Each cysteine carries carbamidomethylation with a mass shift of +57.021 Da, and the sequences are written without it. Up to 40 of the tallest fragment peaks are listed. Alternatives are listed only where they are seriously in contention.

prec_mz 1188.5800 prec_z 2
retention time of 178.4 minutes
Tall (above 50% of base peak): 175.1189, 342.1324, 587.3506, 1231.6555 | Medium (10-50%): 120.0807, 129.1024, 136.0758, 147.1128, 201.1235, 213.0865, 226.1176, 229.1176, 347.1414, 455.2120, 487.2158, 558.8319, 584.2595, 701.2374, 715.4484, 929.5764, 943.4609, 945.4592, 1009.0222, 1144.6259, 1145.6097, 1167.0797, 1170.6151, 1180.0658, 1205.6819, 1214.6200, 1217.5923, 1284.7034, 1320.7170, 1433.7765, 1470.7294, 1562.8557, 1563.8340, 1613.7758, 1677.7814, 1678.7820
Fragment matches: y1 +R at 175.12; y5 at 587.35; y6 +K at 715.45; y8 +TL at 929.58; y10 +FE at 1205.68; y11 +D at 1320.72; y12 +I at 1433.78; y13 +E at 1562.86; y17 2+ at 1009.02; b6 at 701.24; p-NH3 2+ at 1180.07; internal ID-CO at 201.12; internal PD at 213.09; internal ID at 229.12; internal PDEI at 455.21; internal PDEIE at 584.26; immonium F at 120.08
Suggested sequence: (carb)-DSNPDEIEIDFETLKPTTLR
Assignment confidence: 99%
Mods: carbamylation on the N-terminus | Calculated mass: 2375.1492 Da | Precursor error: -1.6 ppm | Cleavages seen: 10 of 19 | From protein: Bromodomain-containing protein 3 (BRD3, Q15059) | Position in protein: 608-627 | Neutral mass: 2375.145 Da | Order not shown by the fragments: D1-N3, P4-E6, F11-E12, T13-L14, P16-L19

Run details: The sample is from Homo sapiens. Enzymatic digestion was performed using trypsin. Peptide fragmentation: HCD.